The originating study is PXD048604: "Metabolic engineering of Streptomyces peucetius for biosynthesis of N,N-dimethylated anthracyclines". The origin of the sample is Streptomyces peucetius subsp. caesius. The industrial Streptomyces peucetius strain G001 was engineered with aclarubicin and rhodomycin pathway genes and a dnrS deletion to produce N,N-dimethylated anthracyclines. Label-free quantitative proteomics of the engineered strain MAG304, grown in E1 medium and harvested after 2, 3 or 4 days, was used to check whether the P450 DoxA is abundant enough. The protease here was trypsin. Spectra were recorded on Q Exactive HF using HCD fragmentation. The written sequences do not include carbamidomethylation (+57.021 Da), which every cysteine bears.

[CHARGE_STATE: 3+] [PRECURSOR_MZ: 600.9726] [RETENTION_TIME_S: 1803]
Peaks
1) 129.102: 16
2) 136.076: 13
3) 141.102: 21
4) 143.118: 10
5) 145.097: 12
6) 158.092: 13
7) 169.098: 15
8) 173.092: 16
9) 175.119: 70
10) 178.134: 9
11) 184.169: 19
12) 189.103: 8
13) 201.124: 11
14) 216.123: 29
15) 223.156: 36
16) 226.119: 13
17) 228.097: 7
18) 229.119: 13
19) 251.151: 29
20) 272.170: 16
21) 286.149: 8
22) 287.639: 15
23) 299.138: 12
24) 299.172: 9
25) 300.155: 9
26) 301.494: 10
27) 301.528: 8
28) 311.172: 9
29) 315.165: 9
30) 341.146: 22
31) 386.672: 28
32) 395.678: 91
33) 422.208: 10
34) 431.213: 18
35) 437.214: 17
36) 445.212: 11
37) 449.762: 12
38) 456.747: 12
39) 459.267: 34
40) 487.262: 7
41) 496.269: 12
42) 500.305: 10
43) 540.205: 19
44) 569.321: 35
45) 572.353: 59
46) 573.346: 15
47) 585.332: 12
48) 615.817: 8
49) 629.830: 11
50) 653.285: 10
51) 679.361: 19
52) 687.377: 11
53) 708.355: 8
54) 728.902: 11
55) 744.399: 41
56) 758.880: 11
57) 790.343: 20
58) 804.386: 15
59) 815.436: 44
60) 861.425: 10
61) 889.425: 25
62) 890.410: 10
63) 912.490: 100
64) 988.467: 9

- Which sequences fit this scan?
  HIGEHTDVPAGDIGVGAR (99%)

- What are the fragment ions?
  175.119 -> y1, 459.267 -> y5, 572.353 -> y6, 687.377 -> y7, 744.399 -> y8, 815.436 -> y9, 912.490 -> y10, 456.747 -> y10++, 251.151 -> b2, 437.214 -> b4, 287.639 -> b5++, 790.343 -> b7, 395.678 -> b7++, 889.425 -> b8, 445.212 -> b8++, 158.092 -> y1-NH3, 286.149 -> y3-NH3, 386.672 -> b7-H2O++, 223.156 -> a2, 861.425 -> a8, 141.102 -> int. PA-CO, 169.098 -> int. PA, 201.124 -> int. DI-CO, 226.119 -> int. PAG, 229.119 -> int. DI, 300.155 -> int. IGE, 341.146 -> int. PAGD